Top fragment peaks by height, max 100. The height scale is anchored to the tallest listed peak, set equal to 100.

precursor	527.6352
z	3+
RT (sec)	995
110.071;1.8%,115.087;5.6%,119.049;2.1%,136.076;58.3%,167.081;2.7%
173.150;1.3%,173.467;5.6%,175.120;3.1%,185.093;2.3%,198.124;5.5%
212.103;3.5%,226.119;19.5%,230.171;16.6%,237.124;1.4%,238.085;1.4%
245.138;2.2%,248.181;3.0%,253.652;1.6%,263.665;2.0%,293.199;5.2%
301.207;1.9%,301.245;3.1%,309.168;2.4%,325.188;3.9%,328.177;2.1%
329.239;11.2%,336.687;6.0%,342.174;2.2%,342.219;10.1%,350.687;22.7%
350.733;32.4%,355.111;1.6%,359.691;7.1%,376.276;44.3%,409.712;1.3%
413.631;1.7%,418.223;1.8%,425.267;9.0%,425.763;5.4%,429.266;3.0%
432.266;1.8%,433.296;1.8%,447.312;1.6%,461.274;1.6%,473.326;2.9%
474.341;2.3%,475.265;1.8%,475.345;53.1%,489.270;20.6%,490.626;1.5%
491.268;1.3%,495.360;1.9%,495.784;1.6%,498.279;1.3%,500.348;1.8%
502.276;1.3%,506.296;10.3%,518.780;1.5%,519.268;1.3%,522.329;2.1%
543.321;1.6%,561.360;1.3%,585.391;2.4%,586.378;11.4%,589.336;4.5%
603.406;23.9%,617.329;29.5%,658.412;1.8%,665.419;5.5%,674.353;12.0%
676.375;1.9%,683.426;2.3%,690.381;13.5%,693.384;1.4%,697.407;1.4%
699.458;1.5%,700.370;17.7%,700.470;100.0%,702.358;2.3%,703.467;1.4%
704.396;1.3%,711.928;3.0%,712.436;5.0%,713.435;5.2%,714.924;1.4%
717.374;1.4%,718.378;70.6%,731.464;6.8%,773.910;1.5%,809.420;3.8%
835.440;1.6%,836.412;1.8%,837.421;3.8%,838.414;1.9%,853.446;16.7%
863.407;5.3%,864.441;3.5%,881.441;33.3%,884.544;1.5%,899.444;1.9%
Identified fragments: 376.276 -> y1 +K[TMT6plex], 475.345 -> y2 +V, 603.406 -> y3 +Q, 350.733 -> y4²⁺ +P, 432.266 -> y5²⁺ +Y, 418.223 -> y8³⁺ +C[Carbamidomethyl]QT, 329.239 -> b1 +[TMT6plex]-V, 489.270 -> b2 +C[Carbamidomethyl], 617.329 -> b3 +Q, 718.378 -> b4 +T, 881.441 -> b5 +Y, 585.391 -> y3-H2O, 586.378 -> y3-NH3, 683.426 -> y4-NH3, 342.219 -> y4-NH3²⁺, 700.370 -> b4-H2O, 301.245 -> a1, 461.274 -> a2, 589.336 -> a3, 690.381 -> a4, 853.446 -> a5, 198.124 -> internal-PQ-CO, 226.119 -> internal-PQ, 325.188 -> internal-PQV, 136.076 -> imm. Y, 230.171 -> whole tag
Sequences that fit:
1. [TMT6plex]-VC[Carbamidomethyl]QTYPQVK[TMT6plex] 0.99
Modified residues: a TMT 6/10/11-plex tag on the N-terminus, carbamidomethylation on C2 and a TMT 6/10/11-plex tag on K9
Elemental formula: C65[13C]8H119N15[15N]2O19S
Calculated mass: 1579.8798 Da
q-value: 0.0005
Protein match: Uridine kinase (CHLRE_16g681850v5, A0A2K3CV13)
Protein positions: 418-426
Protein's organism: Chlamydomonas reinhardtii
Precursor neutral mass: 1579.884 Da

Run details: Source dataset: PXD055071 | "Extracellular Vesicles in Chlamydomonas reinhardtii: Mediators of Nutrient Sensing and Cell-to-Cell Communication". organism=Chlamydomonas reinhardtii. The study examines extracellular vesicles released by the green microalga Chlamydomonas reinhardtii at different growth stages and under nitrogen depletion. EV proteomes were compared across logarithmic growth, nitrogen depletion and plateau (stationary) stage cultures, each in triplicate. Protein digestion was performed with trypsin. Tandem mass spectra were obtained on Orbitrap Fusion by means of HCD fragmentation.